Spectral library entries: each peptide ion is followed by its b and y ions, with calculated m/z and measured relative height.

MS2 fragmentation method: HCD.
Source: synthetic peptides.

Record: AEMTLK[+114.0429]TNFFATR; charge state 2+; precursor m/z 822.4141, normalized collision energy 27
175.119 [9] y1+
201.087 [23] b2+
276.167 [11] y2+
332.127 [12] b3+
347.204 [16] y3+
433.175 [20] b4+
494.272 [17] y4+
546.259 [10] b5+
549.788 [14] y8++
606.330 [18] y9++
641.341 [13] y5+
656.854 [22] y10++
722.374 [22] y11++
755.383 [34] y6+
786.896 [5] y12++
788.397 [17] b6+
856.431 [100] y7+
889.445 [4] b7+
1098.569 [88] y8+
1150.556 [4] b9+
1211.653 [35] y9+
1297.625 [3] b10+
1312.701 [25] y10+
1443.741 [6] y11+

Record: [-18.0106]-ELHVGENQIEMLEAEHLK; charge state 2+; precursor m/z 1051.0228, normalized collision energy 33
147.113 [2] y1+
260.197 [5] y2+
362.182 [100] b3+
397.256 [19] y3+
461.251 [26] b4+
501.754 [1] b9++
518.272 [12] b5+
526.298 [6] y4+
566.275 [3] b10++
597.336 [12] y5+
631.795 [2] b11++
647.315 [11] b6+
726.378 [7] y6+
761.358 [9] b7+
839.462 [5] y7+
889.416 [13] b8+
921.428 [4] b16++
938.965 [3] y16++
970.503 [6] y8+
977.970 [1] b17++
1002.500 [8] b9+
1099.545 [8] y9+
1131.543 [9] b10+
1212.629 [4] y10+
1262.583 [7] b11+
1340.688 [2] y11+
1375.667 [4] b12+
1454.731 [4] y12+
1504.710 [3] b13+
1575.747 [2] b14+
1583.773 [2] y13+
1640.795 [9] y14+
1704.790 [4] b15+
1739.863 [2] y15+

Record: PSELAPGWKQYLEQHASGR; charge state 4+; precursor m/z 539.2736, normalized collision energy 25
185.092 [10] b2+
390.210 [20] y4+
498.256 [10] b5+
527.268 [10] y5+
530.762 [10] y9++
552.946 [40] y14+++
576.625 [20] y15+++
594.791 [10] y10++
614.320 [20] y16+++
657.334 [40] y17+++
686.345 [100] y18+++
828.916 [40] y14++

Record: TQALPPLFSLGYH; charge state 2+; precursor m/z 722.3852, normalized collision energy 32
156.077 [19] y1+
230.114 [20] b2+
301.151 [43] b3+
362.177 [7] y6++
376.162 [6] y3+
414.235 [11] b4+
467.245 [8] y8++
489.246 [4] y4+
511.287 [1] b5+
515.771 [45] y9++
576.278 [8] y5+
723.346 [8] y6+
836.430 [4] y7+
933.483 [18] y8+
1030.536 [100] y9+
1143.620 [3] y10+

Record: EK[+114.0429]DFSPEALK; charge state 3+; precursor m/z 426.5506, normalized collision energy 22
147.113 [4] y1+
260.197 [2] y2+
279.168 [67] y5++
322.684 [6] y6++
331.234 [8] y3+
361.161 [4] b5++
372.188 [2] b2+
460.277 [10] y4+
487.215 [2] b3+
557.329 [100] y5+
574.801 [1] y9++
634.283 [7] b4+
644.361 [12] y6+
721.315 [8] b5+

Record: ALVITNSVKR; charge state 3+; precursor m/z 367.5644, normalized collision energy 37
175.119 [92] y1+
185.128 [21] b2+
302.182 [7] y5++
303.214 [32] y2+
352.706 [13] y6++
402.282 [7] y3+
409.248 [6] y7++
489.314 [24] y4+
603.357 [47] y5+
704.405 [100] y6+
817.489 [14] y7+

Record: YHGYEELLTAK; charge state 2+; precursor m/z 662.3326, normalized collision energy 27
147.113 [5] y1+
218.150 [7] y2+
301.130 [75] b2+
319.198 [10] y3+
358.151 [9] b3+
432.282 [4] y4+
521.214 [3] b4+
545.366 [3] y5+
553.761 [1] b9++
580.801 [73] y10++
650.257 [2] b5+
674.408 [4] y6+
779.299 [3] b6+
803.451 [6] y7+
892.384 [6] b7+
966.514 [9] y8+
1005.468 [7] b8+
1023.536 [100] y9+
1106.515 [3] b9+
1160.595 [2] y10+
1177.552 [3] b10+